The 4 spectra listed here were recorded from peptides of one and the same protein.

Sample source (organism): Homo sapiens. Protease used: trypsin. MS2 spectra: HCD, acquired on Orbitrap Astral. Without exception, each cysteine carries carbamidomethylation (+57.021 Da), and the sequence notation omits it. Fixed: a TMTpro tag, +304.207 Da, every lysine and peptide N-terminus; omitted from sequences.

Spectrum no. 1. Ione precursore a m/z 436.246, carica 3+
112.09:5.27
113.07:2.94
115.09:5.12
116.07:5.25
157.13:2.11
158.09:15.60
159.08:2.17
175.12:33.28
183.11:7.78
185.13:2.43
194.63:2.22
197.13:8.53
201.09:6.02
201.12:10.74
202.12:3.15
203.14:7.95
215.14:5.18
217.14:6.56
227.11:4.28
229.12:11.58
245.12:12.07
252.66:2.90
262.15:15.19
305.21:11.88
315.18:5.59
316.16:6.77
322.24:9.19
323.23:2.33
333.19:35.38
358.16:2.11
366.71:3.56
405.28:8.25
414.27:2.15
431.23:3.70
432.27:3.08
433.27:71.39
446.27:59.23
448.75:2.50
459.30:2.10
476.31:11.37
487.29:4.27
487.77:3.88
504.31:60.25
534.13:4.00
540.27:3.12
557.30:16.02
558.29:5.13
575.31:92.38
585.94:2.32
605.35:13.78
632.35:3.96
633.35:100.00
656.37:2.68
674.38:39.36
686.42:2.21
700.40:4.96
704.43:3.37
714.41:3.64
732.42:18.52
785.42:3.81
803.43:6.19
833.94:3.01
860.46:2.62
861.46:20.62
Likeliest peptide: QAEVELASR, 0.99
Fragment assignments: 112.09 -> R-NH3 immonium, 157.13 -> LA-CO internal, 158.09 -> y1-NH3, 159.08 -> AS internal, 175.12 -> y1, 185.13 -> LA internal, 201.09 -> AE internal, 201.12 -> EV-CO internal, 229.12 -> EV internal, 245.12 -> y2-NH3, 262.15 -> y2, 305.21 -> whole tag, 315.18 -> y3-H2O, 316.16 -> y3-NH3, 333.19 -> y3, 358.16 -> EVE internal, 405.28 -> a1, 433.27 -> b1, 446.27 -> y4, 476.31 -> a2, 487.29 -> b2-NH3, 504.31 -> b2, 557.30 -> y5-H2O, 558.29 -> y5-NH3, 575.31 -> y5, 605.35 -> a3, 633.35 -> b3, 656.37 -> y6-H2O, 674.38 -> y6, 714.41 -> b4-H2O, 732.42 -> b4, 785.42 -> y7-H2O, 803.43 -> y7, 861.46 -> b5

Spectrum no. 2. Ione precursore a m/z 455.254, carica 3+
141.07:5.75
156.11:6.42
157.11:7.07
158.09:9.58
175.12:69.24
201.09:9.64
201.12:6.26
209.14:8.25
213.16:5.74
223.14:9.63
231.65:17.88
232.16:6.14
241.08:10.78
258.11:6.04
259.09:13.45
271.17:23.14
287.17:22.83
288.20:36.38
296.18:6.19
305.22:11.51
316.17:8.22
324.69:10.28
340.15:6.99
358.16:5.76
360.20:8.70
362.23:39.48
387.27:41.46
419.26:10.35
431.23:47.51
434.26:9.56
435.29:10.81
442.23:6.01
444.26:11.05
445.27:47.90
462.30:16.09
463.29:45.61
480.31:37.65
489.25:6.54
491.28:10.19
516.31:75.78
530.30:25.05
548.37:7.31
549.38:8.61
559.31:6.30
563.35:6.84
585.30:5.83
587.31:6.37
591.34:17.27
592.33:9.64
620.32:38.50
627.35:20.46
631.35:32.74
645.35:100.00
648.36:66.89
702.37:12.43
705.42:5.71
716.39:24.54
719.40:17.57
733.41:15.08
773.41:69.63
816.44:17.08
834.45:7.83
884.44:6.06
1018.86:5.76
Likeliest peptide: GTQGAEEVLR, 0.99
Fragment assignments: 157.11 -> y1-H2O, 158.09 -> y1-NH3, 175.12 -> y1, 201.09 -> AE internal, 213.16 -> VL internal, 241.08 -> EE-H2O internal, 258.11 -> GAE internal, 259.09 -> EE internal, 271.17 -> y2-NH3, 288.20 -> y2, 305.22 -> whole tag, 340.15 -> EEV-H2O internal, 358.16 -> EEV internal, 362.23 -> b1, 387.27 -> y3, 435.29 -> a2, 442.23 -> y8-H2O++, 445.27 -> b2-H2O, 463.29 -> b2, 516.31 -> y4, 563.35 -> a3, 591.34 -> b3, 627.35 -> y5-H2O, 645.35 -> y5, 648.36 -> b4, 702.37 -> b5-NH3, 716.39 -> y6, 719.40 -> b5, 773.41 -> y7, 884.44 -> y8-NH3

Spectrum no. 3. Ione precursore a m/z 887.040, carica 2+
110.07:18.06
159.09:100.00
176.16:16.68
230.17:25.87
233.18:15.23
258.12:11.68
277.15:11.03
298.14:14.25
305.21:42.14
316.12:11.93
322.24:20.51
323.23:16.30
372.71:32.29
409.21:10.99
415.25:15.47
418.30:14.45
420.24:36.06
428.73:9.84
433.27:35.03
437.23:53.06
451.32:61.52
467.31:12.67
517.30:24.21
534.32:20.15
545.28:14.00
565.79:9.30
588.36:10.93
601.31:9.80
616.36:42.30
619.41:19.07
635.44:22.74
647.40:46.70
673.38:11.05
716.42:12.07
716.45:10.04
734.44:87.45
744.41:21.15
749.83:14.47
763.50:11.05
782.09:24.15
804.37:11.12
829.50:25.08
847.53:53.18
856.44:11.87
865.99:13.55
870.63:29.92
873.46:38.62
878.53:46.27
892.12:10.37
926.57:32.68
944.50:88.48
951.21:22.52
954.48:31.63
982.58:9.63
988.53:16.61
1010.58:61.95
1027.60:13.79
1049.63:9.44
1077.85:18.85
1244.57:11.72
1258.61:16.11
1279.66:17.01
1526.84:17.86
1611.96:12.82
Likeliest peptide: QTLSIYQALK, 0.99
Fragment assignments: 305.21 -> whole tag, 415.25 -> TLSI internal, 433.27 -> b1, 451.32 -> y1, 517.30 -> b2-NH3, 534.32 -> b2, 619.41 -> a3, 635.44 -> y3, 647.40 -> b3, 716.42 -> b4-H2O, 734.44 -> b4, 763.50 -> y4, 829.50 -> b5-H2O, 847.53 -> b5, 878.53 -> precursor-NH3++, 926.57 -> y5, 982.58 -> a6, 1010.58 -> b6

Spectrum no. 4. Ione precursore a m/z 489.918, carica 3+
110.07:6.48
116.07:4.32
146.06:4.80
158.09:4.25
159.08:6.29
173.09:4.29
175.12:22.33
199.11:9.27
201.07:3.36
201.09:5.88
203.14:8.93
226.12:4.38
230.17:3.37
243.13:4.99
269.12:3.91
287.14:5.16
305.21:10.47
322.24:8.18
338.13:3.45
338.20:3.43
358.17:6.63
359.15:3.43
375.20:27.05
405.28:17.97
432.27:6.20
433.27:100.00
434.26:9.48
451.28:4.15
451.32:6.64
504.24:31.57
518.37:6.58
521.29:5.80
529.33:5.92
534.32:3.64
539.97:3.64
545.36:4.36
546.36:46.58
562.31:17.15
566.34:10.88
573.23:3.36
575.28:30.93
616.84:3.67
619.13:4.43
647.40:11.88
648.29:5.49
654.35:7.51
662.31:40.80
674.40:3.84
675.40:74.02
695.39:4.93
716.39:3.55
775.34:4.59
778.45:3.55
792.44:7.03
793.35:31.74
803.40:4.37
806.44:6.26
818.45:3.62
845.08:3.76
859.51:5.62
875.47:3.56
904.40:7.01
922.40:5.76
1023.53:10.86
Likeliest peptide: QLEMSAEAER, 0.99
Fragment assignments: 158.09 -> y1-NH3, 159.08 -> SA internal, 173.09 -> AE-CO internal, 175.12 -> y1, 201.09 -> AE internal, 243.13 -> LE internal, 287.14 -> y2-NH3, 305.21 -> whole tag, 358.17 -> y3-NH3, 359.15 -> SAEA internal, 375.20 -> y3, 405.28 -> a1, 433.27 -> b1, 504.24 -> y4, 518.37 -> a2, 529.33 -> b2-NH3, 546.36 -> b2, 575.28 -> y5, 647.40 -> a3, 662.31 -> y6, 675.40 -> b3, 775.34 -> y7-H2O, 793.35 -> y7, 806.44 -> b4

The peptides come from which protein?
Plectin (PLEC, Q15149).